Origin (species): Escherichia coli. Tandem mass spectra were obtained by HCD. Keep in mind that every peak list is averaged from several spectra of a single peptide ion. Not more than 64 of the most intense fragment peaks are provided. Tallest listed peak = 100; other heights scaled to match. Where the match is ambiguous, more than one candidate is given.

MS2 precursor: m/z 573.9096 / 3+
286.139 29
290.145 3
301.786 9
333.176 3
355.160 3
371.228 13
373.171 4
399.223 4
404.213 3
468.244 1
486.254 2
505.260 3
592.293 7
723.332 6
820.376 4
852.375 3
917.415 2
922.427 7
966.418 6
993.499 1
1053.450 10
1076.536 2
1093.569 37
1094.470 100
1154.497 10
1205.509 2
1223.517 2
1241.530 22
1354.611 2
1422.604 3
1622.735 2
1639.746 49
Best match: IGDIS[+79.9663]TSNEMSTADAK
Confidence: 0.60
Could also be: IGDIST[+79.9663]SNEMSTADAK (confidence 0.35); IGDISTS[+79.9663]NEMSTADAK (confidence 0.05)
Localization is not certain.
Species: Escherichia coli
Annotation, taking the likeliest candidate:
286.139 29 b3
290.145 3 ?
301.786 9 ?
333.176 3 y3
355.160 3 ?
371.228 13 a4
373.171 4 ?
399.223 4 b4
404.213 3 y4
468.244 1 b5-H3PO4
486.254 2 ?
505.260 3 y5
592.293 7 y6
723.332 6 y7
820.376 4 ?
852.375 3 y8
917.415 2 ?
922.427 7 ?
966.418 6 y9
993.499 1 ?
1053.450 10 y10
1076.536 2 ?
1093.569 37 ?
1094.470 100 ?
1154.497 10 y11
1205.509 2 ?
1223.517 2 y12-H3PO4
1241.530 22 ?
1354.611 2 ?
1422.604 3 ?
1622.735 2 ?
1639.746 49 ?